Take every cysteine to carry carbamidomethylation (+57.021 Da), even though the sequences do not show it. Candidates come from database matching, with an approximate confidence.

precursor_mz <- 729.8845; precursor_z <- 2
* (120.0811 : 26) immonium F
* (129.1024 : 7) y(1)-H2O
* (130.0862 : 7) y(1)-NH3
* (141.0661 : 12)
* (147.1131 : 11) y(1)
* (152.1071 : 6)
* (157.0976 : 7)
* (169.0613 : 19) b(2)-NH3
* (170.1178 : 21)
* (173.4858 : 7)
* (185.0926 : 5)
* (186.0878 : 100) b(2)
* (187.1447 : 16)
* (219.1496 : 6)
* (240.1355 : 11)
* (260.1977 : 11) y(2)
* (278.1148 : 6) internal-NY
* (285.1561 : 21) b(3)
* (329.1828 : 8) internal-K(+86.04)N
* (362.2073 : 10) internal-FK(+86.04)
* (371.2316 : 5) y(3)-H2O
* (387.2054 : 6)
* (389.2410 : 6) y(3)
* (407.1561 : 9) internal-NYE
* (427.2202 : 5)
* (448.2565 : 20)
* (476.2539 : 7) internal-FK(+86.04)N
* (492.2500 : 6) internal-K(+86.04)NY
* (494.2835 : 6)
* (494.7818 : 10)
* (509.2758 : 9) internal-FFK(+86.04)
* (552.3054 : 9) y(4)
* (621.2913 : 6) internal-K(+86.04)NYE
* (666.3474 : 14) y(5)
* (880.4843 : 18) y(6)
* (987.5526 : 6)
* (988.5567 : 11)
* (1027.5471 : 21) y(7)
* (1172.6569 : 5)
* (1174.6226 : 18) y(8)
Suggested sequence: ANVFFK(+86.04)NYEIK (confidence 0.90)
Mods: hydroxyisobutyrylation on K6 | Formula: C70H103N15O19 | Protein's organism: Mus musculus | Residues the ladder does not order: A1-N2

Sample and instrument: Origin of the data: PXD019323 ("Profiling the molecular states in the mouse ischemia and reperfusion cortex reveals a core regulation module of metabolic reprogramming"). organism=Mus musculus. Digestion of the proteins employed trypsin. Run on Q Exactive Plus, fragmented with HCD.